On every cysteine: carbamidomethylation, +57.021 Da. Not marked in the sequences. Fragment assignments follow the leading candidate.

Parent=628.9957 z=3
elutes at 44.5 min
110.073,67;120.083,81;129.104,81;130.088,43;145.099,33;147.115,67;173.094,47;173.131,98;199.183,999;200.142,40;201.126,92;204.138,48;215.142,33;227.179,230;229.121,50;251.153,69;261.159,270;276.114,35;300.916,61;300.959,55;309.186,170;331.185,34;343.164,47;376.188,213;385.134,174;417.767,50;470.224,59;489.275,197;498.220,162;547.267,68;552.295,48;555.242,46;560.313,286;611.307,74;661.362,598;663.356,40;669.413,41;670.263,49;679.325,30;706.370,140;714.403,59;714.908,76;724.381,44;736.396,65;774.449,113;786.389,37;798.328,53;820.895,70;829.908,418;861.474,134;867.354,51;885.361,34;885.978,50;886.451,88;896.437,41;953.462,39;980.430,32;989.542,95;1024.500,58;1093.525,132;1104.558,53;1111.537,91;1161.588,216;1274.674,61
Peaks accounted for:
110.073,immonium H
129.104,y1-18
130.088,y1-17
145.099,int TA-28
147.115,y1
173.094,int TA
173.131,int IS-28
199.183,a2
201.126,int IS
204.138,y2
215.142,int IT
227.179,b2
229.121,int ID
251.153,int HL
261.159,y3
331.185,y7(2+)
343.164,int LGN(+0.98)G
376.188,y4
385.134,int SCH
489.275,y5
498.220,int ISCH
547.267,b11-18(2+)
560.313,y6
611.307,b5
661.362,y7
706.370,y15(2+)
724.381,b6
774.449,y8
786.389,y16(2+)
820.895,y17-18(2+)
829.908,y17(2+)
861.474,y9
886.451,y18(2+)
896.437,b8
953.462,b9
989.542,y11
1024.500,b10
1093.525,b11-18
1104.558,y12
1111.537,b11
1161.588,y13
1274.674,y14
Proposed sequence: LISCHLGN(+0.98)GASITAIDGGK - secure
Modified residues: deamidation on N8 | Elemental formula: C79H133N23O28S

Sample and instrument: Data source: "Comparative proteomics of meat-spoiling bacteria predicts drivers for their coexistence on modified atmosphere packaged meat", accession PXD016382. Conditions of this sample: material: bacterial cells; medium: meat simulation medium; time: exponential growth phase. Peptides were generated by digestion with trypsin. How were the spectra acquired? On Q Exactive HF-X, using HCD.